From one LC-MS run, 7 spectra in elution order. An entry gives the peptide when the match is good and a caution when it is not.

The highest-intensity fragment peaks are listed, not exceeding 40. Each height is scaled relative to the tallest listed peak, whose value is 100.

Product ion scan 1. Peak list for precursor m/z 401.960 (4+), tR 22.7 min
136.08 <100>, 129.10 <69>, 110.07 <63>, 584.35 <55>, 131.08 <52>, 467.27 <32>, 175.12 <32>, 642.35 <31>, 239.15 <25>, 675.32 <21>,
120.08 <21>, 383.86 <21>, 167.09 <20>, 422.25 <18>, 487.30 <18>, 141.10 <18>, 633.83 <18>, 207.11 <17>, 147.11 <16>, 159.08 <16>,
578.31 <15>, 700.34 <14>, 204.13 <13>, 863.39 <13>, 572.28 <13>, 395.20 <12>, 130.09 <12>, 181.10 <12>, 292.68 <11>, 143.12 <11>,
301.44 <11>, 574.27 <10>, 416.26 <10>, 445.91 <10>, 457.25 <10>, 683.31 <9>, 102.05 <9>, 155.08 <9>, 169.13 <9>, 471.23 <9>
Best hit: SAYQDRD[+57.0215]KPAQIR
Match confidence: unlikely, 30%
Close rivals: SAYQD[+57.0215]RDKPAQIR (unlikely, 30%); SAYQDRDK[+57.0215]PAQIR (unlikely, 10%)
The peaks do not settle the modification site.
Ion assignments under the best match:
136.08 <100> = imm(Y), 129.10 <69> = ?, 110.07 <63> = ?, 584.35 <55> = y5, 131.08 <52> = a2, 467.27 <32> = ?, 175.12 <32> = y1, 642.35 <31> = y10++, 239.15 <25> = ?, 675.32 <21> = ?,
120.08 <21> = ?, 383.86 <21> = ?, 167.09 <20> = ?, 422.25 <18> = ?, 487.30 <18> = y4, 141.10 <18> = ?, 633.83 <18> = y10-NH3++, 207.11 <17> = ?, 147.11 <16> = ?, 159.08 <16> = b2,
578.31 <15> = y9++, 700.34 <14> = ?, 204.13 <13> = ?, 863.39 <13> = ?, 572.28 <13> = int DRD[+57.0215]K, 395.20 <12> = ?, 130.09 <12> = ?, 181.10 <12> = ?, 292.68 <11> = y5++, 143.12 <11> = ?,
301.44 <11> = ?, 574.27 <10> = ?, 416.26 <10> = y3, 445.91 <10> = ?, 457.25 <10> = ?, 683.31 <9> = ?, 102.05 <9> = ?, 155.08 <9> = ?, 169.13 <9> = ?, 471.23 <9> = ?

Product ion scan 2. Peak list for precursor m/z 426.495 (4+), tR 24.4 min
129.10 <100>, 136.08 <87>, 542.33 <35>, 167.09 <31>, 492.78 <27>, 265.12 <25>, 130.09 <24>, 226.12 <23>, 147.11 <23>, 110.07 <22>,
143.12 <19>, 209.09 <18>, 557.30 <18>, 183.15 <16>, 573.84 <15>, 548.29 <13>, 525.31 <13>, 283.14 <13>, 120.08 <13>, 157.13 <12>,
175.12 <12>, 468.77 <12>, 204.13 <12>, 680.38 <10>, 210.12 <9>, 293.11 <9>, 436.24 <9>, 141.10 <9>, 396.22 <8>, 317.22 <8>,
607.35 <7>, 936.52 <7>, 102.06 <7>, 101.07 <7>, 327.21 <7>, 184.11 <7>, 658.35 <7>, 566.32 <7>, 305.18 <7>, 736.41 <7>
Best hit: NKADKPLSIH[+57.0215]PQGIK
Match confidence: probable, 90%
Matched intensity: 47%; Source protein: Coagulation factor V (F5, F7DZ01); Taxon: Equus caballus
Ion assignments:
129.10 <100> = y1-H2O, 136.08 <87> = ?, 542.33 <35> = y5, 167.09 <31> = ?, 492.78 <27> = ?, 265.12 <25> = ?, 130.09 <24> = y1-NH3, 226.12 <23> = b2-NH3, 147.11 <23> = y1, 110.07 <22> = imm(H),
143.12 <19> = ?, 209.09 <18> = ?, 557.30 <18> = b5, 183.15 <16> = ?, 573.84 <15> = y10++, 548.29 <13> = ?, 525.31 <13> = y9++, 283.14 <13> = int PQG, 120.08 <13> = ?, 157.13 <12> = ?,
175.12 <12> = ?, 468.77 <12> = y8++, 204.13 <12> = ?, 680.38 <10> = ?, 210.12 <9> = ?, 293.11 <9> = ?, 436.24 <9> = ?, 141.10 <9> = ?, 396.22 <8> = int PQGI, 317.22 <8> = y3,
607.35 <7> = ?, 936.52 <7> = y8, 102.06 <7> = ?, 101.07 <7> = imm(Q), 327.21 <7> = ?, 184.11 <7> = ?, 658.35 <7> = ?, 566.32 <7> = ?, 305.18 <7> = ?, 736.41 <7> = y6

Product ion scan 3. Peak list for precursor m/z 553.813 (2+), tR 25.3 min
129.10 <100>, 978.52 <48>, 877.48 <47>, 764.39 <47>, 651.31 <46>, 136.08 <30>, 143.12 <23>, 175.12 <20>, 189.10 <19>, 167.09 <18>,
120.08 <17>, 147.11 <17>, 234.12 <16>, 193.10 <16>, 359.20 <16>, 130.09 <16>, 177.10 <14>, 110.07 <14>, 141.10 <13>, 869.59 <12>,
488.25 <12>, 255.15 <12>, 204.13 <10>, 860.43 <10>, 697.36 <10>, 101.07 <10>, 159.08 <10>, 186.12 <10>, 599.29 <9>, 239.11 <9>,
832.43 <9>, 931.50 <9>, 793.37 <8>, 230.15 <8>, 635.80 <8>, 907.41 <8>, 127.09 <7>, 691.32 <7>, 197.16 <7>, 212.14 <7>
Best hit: KTIIYQ[+0.9840]SPR
Match confidence: confident, 99%
Matched intensity: 40%; Source protein: Uncharacterized protein (LOC102148236, A0A9L0RG39); Taxon: Equus caballus
Ion assignments:
129.10 <100> = ?, 978.52 <48> = y8, 877.48 <47> = y7, 764.39 <47> = y6, 651.31 <46> = y5, 136.08 <30> = imm(Y), 143.12 <23> = ?, 175.12 <20> = y1, 189.10 <19> = ?, 167.09 <18> = ?,
120.08 <17> = ?, 147.11 <17> = ?, 234.12 <16> = ?, 193.10 <16> = ?, 359.20 <16> = y3, 130.09 <16> = ?, 177.10 <14> = ?, 110.07 <14> = ?, 141.10 <13> = ?, 869.59 <12> = ?,
488.25 <12> = y4, 255.15 <12> = y2-NH3, 204.13 <10> = ?, 860.43 <10> = ?, 697.36 <10> = ?, 101.07 <10> = ?, 159.08 <10> = ?, 186.12 <10> = ?, 599.29 <9> = ?, 239.11 <9> = ?,
832.43 <9> = ?, 931.50 <9> = ?, 793.37 <8> = ?, 230.15 <8> = b2, 635.80 <8> = ?, 907.41 <8> = ?, 127.09 <7> = ?, 691.32 <7> = ?, 197.16 <7> = ?, 212.14 <7> = b2-H2O

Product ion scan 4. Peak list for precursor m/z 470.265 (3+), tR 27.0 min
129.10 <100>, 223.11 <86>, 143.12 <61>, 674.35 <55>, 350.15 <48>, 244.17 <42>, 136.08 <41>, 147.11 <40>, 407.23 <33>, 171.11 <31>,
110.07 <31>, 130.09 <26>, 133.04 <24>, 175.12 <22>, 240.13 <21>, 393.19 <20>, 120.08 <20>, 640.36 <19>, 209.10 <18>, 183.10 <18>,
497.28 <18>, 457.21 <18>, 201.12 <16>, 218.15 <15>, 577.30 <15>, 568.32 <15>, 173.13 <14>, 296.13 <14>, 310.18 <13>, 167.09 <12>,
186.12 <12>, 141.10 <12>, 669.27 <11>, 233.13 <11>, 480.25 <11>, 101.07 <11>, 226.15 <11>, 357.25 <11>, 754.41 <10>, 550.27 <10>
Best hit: VAVE[+57.0215]AKNPADLPK
Match confidence: possible, 45%
Close rivals: VAVEAK[+57.0215]NPADLPK (unlikely, 20%); [+57.0215]-VAVEAKNPADLPK (unlikely, 5%)
The peaks do not settle the modification site.
Ion assignments under the best match:
129.10 <100> = y1-H2O, 223.11 <86> = ?, 143.12 <61> = a2, 674.35 <55> = ?, 350.15 <48> = ?, 244.17 <42> = y2, 136.08 <41> = ?, 147.11 <40> = y1, 407.23 <33> = ?, 171.11 <31> = b2,
110.07 <31> = ?, 130.09 <26> = y1-NH3, 133.04 <24> = ?, 175.12 <22> = ?, 240.13 <21> = ?, 393.19 <20> = ?, 120.08 <20> = ?, 640.36 <19> = y6, 209.10 <18> = ?, 183.10 <18> = ?,
497.28 <18> = ?, 457.21 <18> = ?, 201.12 <16> = ?, 218.15 <15> = ?, 577.30 <15> = ?, 568.32 <15> = ?, 173.13 <14> = ?, 296.13 <14> = ?, 310.18 <13> = ?, 167.09 <12> = ?,
186.12 <12> = ?, 141.10 <12> = ?, 669.27 <11> = ?, 233.13 <11> = ?, 480.25 <11> = ?, 101.07 <11> = ?, 226.15 <11> = y2-H2O, 357.25 <11> = y3, 754.41 <10> = y7, 550.27 <10> = ?

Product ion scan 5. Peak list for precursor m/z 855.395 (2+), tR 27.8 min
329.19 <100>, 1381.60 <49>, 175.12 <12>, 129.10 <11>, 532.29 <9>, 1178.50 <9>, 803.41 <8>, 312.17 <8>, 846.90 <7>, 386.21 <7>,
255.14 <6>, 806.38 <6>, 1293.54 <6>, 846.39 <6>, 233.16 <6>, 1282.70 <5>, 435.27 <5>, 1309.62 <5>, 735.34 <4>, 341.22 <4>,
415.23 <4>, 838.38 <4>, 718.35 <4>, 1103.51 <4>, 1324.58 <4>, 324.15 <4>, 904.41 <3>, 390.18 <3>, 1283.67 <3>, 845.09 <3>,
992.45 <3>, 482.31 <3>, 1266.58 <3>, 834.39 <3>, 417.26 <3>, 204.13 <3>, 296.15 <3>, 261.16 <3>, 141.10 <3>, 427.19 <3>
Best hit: IFRDGEE[+57.0215]AGAYDGPR
Match confidence: likely, 75%
Ion assignments:
329.19 <100> = y3, 1381.60 <49> = b12, 175.12 <12> = y1, 129.10 <11> = ?, 532.29 <9> = b4, 1178.50 <9> = y11, 803.41 <8> = ?, 312.17 <8> = y3-NH3, 846.90 <7> = ?, 386.21 <7> = ?,
255.14 <6> = y2-NH3, 806.38 <6> = y8, 1293.54 <6> = y12, 846.39 <6> = prec-H2O++, 233.16 <6> = a2, 1282.70 <5> = ?, 435.27 <5> = ?, 1309.62 <5> = ?, 735.34 <4> = y7, 341.22 <4> = ?,
415.23 <4> = ?, 838.38 <4> = ?, 718.35 <4> = b6, 1103.51 <4> = b10, 1324.58 <4> = ?, 324.15 <4> = ?, 904.41 <3> = b7, 390.18 <3> = ?, 1283.67 <3> = ?, 845.09 <3> = ?,
992.45 <3> = y9, 482.31 <3> = ?, 1266.58 <3> = b11, 834.39 <3> = ?, 417.26 <3> = b3, 204.13 <3> = ?, 296.15 <3> = ?, 261.16 <3> = b2, 141.10 <3> = ?, 427.19 <3> = y4-NH3

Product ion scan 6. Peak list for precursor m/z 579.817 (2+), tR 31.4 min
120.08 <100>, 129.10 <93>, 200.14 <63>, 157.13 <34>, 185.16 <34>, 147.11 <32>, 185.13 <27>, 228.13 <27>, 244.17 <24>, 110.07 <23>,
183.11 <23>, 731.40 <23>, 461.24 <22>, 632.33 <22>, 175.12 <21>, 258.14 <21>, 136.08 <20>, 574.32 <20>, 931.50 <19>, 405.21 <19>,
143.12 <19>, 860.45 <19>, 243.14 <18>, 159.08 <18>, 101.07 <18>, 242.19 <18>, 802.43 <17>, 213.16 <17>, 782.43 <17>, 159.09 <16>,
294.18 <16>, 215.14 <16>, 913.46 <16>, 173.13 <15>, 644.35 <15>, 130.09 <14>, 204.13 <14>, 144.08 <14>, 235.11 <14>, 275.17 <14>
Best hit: NLQEVLGEQK with an M+1 precursor
Match confidence: probable, 90%
Matched intensity: 36%; Source protein: Tyrosine--tRNA ligase (YARS1, F6S9J8); Taxon: Equus caballus
Ion assignments:
120.08 <100> = ?, 129.10 <93> = y1-H2O, 200.14 <63> = a2, 157.13 <34> = ?, 185.16 <34> = ?, 147.11 <32> = y1, 185.13 <27> = ?, 228.13 <27> = b2, 244.17 <24> = ?, 110.07 <23> = ?,
183.11 <23> = ?, 731.40 <23> = ?, 461.24 <22> = y4, 632.33 <22> = ?, 175.12 <21> = ?, 258.14 <21> = y2-NH3, 136.08 <20> = ?, 574.32 <20> = y5, 931.50 <19> = ?, 405.21 <19> = ?,
143.12 <19> = ?, 860.45 <19> = ?, 243.14 <18> = ?, 159.08 <18> = ?, 101.07 <18> = imm(Q), 242.19 <18> = ?, 802.43 <17> = y7, 213.16 <17> = ?, 782.43 <17> = ?, 159.09 <16> = ?,
294.18 <16> = ?, 215.14 <16> = ?, 913.46 <16> = y8-NH3, 173.13 <15> = ?, 644.35 <15> = ?, 130.09 <14> = y1-NH3, 204.13 <14> = ?, 144.08 <14> = ?, 235.11 <14> = ?, 275.17 <14> = y2

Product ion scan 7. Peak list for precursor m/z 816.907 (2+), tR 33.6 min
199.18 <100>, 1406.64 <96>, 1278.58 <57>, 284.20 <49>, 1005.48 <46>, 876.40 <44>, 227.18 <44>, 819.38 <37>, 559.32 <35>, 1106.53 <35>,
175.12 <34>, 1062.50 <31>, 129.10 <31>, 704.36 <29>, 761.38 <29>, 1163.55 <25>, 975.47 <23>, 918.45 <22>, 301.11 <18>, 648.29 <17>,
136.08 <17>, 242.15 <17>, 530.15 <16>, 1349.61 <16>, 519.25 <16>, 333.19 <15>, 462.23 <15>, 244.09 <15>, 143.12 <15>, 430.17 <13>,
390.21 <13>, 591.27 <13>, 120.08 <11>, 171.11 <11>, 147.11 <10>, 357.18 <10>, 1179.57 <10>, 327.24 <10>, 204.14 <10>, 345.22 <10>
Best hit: ILGAD[+57.0215]TSVDLEETGR
Match confidence: unlikely, 25%
Close rivals: ILGADTSVDLEE[+57.0215]TGR (unlikely, 20%); ILGADTSVDLE[+57.0215]ETGR (unlikely, 15%); ILGADTSVD[+57.0215]LEETGR (unlikely, 10%)
The peaks do not settle the modification site.
Ion assignments under the best match:
199.18 <100> = a2, 1406.64 <96> = y13, 1278.58 <57> = y11, 284.20 <49> = b3, 1005.48 <46> = y9, 876.40 <44> = ?, 227.18 <44> = b2, 819.38 <37> = y7, 559.32 <35> = ?, 1106.53 <35> = y10,
175.12 <34> = y1, 1062.50 <31> = ?, 129.10 <31> = ?, 704.36 <29> = y6, 761.38 <29> = ?, 1163.55 <25> = ?, 975.47 <23> = ?, 918.45 <22> = y8, 301.11 <18> = int GAD[+57.0215], 648.29 <17> = ?,
136.08 <17> = ?, 242.15 <17> = int LGA, 530.15 <16> = ?, 1349.61 <16> = y12, 519.25 <16> = ?, 333.19 <15> = y3, 462.23 <15> = y4, 244.09 <15> = int AD[+57.0215], 143.12 <15> = int LG-CO, 430.17 <13> = ?,
390.21 <13> = ?, 591.27 <13> = y5, 120.08 <11> = ?, 171.11 <11> = int LG, 147.11 <10> = ?, 357.18 <10> = ?, 1179.57 <10> = ?, 327.24 <10> = ?, 204.14 <10> = ?, 345.22 <10> = ?

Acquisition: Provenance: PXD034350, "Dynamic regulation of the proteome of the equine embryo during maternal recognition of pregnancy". Species sampled: Equus caballus. Recorded for this sample: material: embryo (conceptus). For digestion, trypsin was used. Peptides were fragmented with HCD and the spectra were recorded on Q Exactive HF.